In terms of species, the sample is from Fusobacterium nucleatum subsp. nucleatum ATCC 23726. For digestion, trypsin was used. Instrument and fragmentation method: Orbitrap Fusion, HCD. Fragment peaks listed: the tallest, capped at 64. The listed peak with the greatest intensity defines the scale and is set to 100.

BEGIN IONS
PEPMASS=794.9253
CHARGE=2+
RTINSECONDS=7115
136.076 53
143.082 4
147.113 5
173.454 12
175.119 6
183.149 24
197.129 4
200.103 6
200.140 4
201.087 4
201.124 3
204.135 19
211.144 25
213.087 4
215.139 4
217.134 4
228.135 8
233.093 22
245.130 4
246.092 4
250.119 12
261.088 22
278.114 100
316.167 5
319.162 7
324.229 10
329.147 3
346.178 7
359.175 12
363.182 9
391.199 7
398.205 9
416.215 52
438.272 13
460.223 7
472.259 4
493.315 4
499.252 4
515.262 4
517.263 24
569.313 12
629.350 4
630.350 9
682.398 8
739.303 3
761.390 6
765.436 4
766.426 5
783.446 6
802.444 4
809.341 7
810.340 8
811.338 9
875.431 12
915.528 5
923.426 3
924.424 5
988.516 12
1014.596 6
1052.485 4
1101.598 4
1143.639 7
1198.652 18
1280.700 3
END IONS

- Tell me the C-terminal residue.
  The residue is lysine (K).

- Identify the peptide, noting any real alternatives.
  YNLPIINMLTPDGK
Assignment confidence: secure, 99%

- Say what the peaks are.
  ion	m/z
immonium Y	136.076
y1	147.113
int. LP-CO	183.149
int. LT-H2O	197.129
int. NL-CO	200.140
y2	204.135
int. LP	211.144
int. PD	213.087
int. LT	215.139
int. NL	228.135
int. NM	246.092
a2	250.119
b2-NH3	261.088
b2	278.114
y3	319.162
int. LPI	324.229
int. MLT	346.178
int. INM	359.175
b3	391.199
y4-H2O	398.205
y4	416.215
int. NLPI	438.272
int. NMLT	460.223
int. IINM	472.259
y5-H2O	499.252
y5	517.263
int. PIINM	569.313
y6	630.350
int. PIINML	682.398
y7	761.390
y8	875.431
y9	988.516
y10	1101.598
y11	1198.652

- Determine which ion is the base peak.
  The m/z 278.114 peak is b2, meaning the first 2 residues (YN), charge 1+.

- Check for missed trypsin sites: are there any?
  No.